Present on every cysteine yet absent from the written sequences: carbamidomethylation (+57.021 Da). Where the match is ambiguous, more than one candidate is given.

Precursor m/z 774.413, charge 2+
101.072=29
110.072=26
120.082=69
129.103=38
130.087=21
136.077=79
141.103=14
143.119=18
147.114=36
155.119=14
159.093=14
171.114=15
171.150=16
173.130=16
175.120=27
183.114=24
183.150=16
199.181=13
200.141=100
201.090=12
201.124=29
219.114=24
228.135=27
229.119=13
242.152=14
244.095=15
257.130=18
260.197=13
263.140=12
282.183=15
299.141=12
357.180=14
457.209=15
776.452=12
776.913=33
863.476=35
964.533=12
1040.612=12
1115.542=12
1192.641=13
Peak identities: y1 +K (147.114) | y2 +I (260.197) | y7 (863.476) | y8 +T (964.533) | y10 +DL (1192.641) | b2 +NI (228.135) | y1-H2O (129.103) | y1-NH3 (130.087) | a2 (200.141) | internal IQD (357.180) | immonium Q (101.072) | immonium F (120.082)
Call: NIQDLTPMIDFIK
Certainty: 99%
Mods: none; Molecular formula: C70H114N16O21S; Explained intensity: 43%; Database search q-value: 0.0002; Organism: Candida albicans

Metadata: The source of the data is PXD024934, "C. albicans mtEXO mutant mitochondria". The sample under study is from Candida albicans. Digestion was done with trypsin. The measurements used LTQ Orbitrap Elite as the mass spectrometer and HCD for fragmentation.